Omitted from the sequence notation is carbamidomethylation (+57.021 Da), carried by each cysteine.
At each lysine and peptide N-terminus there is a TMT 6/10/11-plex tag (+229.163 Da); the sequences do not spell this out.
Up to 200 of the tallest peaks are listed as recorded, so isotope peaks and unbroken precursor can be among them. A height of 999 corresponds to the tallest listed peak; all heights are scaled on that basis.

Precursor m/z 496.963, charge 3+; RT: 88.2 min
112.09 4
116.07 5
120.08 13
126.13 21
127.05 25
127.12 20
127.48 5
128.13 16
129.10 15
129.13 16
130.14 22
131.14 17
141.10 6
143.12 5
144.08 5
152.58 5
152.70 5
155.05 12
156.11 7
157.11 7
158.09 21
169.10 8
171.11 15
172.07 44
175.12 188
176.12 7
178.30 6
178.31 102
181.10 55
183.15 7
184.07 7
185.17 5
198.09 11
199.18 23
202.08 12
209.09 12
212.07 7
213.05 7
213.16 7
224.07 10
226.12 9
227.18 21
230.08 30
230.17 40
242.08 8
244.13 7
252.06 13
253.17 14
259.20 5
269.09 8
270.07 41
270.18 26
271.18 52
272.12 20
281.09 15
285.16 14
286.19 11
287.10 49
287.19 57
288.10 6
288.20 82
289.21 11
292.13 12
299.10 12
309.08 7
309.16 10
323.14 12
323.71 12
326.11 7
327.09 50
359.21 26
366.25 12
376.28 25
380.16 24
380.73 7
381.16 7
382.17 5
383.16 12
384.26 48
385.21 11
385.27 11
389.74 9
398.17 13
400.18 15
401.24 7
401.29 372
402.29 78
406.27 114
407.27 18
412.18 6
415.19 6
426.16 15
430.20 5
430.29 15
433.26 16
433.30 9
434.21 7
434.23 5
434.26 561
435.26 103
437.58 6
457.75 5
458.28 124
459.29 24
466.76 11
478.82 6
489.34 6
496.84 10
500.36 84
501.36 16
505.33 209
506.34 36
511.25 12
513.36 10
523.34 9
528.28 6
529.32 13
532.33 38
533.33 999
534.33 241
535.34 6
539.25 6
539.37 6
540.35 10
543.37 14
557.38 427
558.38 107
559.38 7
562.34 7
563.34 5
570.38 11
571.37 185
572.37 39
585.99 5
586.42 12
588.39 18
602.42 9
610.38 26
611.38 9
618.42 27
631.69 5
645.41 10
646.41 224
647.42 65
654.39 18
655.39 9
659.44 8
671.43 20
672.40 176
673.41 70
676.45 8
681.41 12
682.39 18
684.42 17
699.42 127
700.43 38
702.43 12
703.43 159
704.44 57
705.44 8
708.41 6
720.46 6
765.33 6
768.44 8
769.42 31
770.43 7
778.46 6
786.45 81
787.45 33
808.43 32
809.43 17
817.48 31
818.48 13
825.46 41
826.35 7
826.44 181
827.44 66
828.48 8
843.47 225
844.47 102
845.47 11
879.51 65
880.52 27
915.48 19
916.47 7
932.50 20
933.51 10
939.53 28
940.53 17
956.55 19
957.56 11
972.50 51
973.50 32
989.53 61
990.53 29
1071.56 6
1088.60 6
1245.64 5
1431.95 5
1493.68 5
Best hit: GFVLGNDGVLLR
Match confidence: 99%
Elemental formula: C65[13C]4H114N17[15N]O18
Intensity explained: 77%
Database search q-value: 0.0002
Marked peaks: 175.12 (y1 +R), 288.20 (y2 +L), 401.29 (y3 +L), 500.36 (y4 +V), 557.38 (y5 +G), 672.40 (y6 +D), 786.45 (y7 +N), 843.47 (y8 +G), 956.55 (y9 +L), 287.19 (b1 +G), 434.26 (b2 +F), 533.33 (b3 +V), 646.41 (b4 +L), 703.43 (b5 +G), 817.48 (b6 +N), 932.50 (b7 +D), 989.53 (b8 +G), 1088.60 (b9 +V), 157.11 (y1-H2O), 158.09 (y1-NH3), 271.18 (y2-NH3), 384.26 (y3-NH3), 540.35 (y5-NH3), 654.39 (y6-H2O), 768.44 (y7-H2O), 769.42 (y7-NH3), 385.21 (y7-NH3²⁺), 825.46 (y8-H2O), 826.44 (y8-NH3), 939.53 (y9-NH3), 915.48 (b7-NH3), 972.50 (b8-NH3), 1071.56 (b9-NH3), 259.20 (a1), 406.27 (a2), 505.33 (a3), 618.42 (a4), 143.12 (internal LG-CO), 144.08 (internal GN-CO), 171.11 (internal LG), 172.07 (internal GN), 185.17 (internal VL-CO), 199.18 (internal LL-CO), 202.08 (internal ND-CO), 213.16 (internal VL), 227.18 (internal LL), 230.08 (internal ND), 270.18 (internal VLG), 272.12 (internal DGV), 285.16 (internal LGN), 287.10 (internal GND), 400.18 (internal LGND), 112.09 (immonium R-NH3), 120.08 (immonium F), 230.17 (cleaved tag), 126.13 (reporter ion), 127.12 (reporter ion), 128.13 (reporter ion), 129.13 (reporter ion), 130.14 (reporter ion), 131.14 (reporter ion), 176.12 (y1 iso1), 288.10 (internal GND iso1), 289.21 (y2 iso1), 385.27 (y3-NH3 iso1), 402.29 (y3 iso1), 407.27 (a2 iso1), 435.26 (b2 iso1), 501.36 (y4 iso1), 506.34 (a3 iso1), 534.33 (b3 iso1), 558.38 (y5 iso1), 559.38 (y5 iso2), 647.42 (b4 iso1), 673.41 (y6 iso1), 704.44 (b5 iso1), 705.44 (b5 iso2), 770.43 (y7-NH3 iso1), 787.45 (y7 iso1), 818.48 (b6 iso1), 827.44 (y8-NH3 iso1), 844.47 (y8 iso1), 845.47 (y8 iso2), 933.51 (b7 iso1), 940.53 (y9-NH3 iso1), 957.56 (y9 iso1), 973.50 (b8-NH3 iso1), 990.53 (b8 iso1)

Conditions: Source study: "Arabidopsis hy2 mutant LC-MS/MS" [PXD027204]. The analysed material came from Arabidopsis thaliana. The sample: strain: Col-4; material: seedlings; genotype: wild type; medium: half-strength Murashige and Skoog, 1% sucrose, agar; fraction: 5. The digesting enzyme was trypsin. Spectra were acquired by HCD fragmentation; the instrument was Orbitrap Fusion Lumos.